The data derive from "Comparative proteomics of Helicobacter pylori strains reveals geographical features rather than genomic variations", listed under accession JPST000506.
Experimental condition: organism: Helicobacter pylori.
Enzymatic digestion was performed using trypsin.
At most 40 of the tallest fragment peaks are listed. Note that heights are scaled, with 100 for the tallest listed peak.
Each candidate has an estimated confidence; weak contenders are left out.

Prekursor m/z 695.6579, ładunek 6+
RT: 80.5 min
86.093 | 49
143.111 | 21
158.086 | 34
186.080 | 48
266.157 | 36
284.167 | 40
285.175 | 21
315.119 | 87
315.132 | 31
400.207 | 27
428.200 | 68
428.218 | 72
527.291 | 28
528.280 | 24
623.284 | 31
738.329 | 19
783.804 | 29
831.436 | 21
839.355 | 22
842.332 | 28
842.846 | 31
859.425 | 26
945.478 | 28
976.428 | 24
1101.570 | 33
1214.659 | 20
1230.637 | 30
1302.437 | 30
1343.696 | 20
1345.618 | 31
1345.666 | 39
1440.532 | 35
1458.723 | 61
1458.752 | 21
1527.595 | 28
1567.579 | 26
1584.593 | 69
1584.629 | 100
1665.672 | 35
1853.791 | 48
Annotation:
mz,ion
158.086,a2
186.080,b2
284.167,y2
315.132,b3
428.218,b4
527.291,b5
1853.791,y16
Putative IDs:
#1 [+57.0215]-GAEIVLDGVEYMVLELEDILGIVSSGSC[+57.0215]C[+57.0215]HTDNHDHK [very low]
Observed mass: 4167.904 Da